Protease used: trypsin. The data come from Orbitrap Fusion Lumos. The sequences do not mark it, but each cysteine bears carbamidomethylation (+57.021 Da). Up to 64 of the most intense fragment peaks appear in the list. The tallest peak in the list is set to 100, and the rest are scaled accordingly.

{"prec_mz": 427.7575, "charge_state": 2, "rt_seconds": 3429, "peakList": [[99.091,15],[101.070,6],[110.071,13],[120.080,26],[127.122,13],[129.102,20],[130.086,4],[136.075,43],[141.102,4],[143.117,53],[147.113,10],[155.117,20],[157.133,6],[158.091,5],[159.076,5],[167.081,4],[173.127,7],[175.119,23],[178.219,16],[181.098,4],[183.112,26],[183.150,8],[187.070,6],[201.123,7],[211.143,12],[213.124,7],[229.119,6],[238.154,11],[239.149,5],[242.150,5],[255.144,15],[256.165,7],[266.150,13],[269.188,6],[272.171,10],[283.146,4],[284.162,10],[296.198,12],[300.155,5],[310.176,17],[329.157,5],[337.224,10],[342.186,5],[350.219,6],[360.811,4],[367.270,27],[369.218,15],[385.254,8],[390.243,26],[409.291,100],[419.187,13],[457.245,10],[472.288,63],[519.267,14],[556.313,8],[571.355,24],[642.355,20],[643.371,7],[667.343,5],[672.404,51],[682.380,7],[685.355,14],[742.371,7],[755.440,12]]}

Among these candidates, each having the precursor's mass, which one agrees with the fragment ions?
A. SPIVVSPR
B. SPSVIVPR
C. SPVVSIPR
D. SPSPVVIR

The answer is C, SPVVSIPR.

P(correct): 99%
Fragment annotation:
ion	m/z
y1-17	158.09
b2-18	167.08
y1	175.12
y2-17	255.14
a3	256.17
b3-18	266.15
y2	272.17
b3	284.16
y3	385.25
y4	472.29
y5	571.36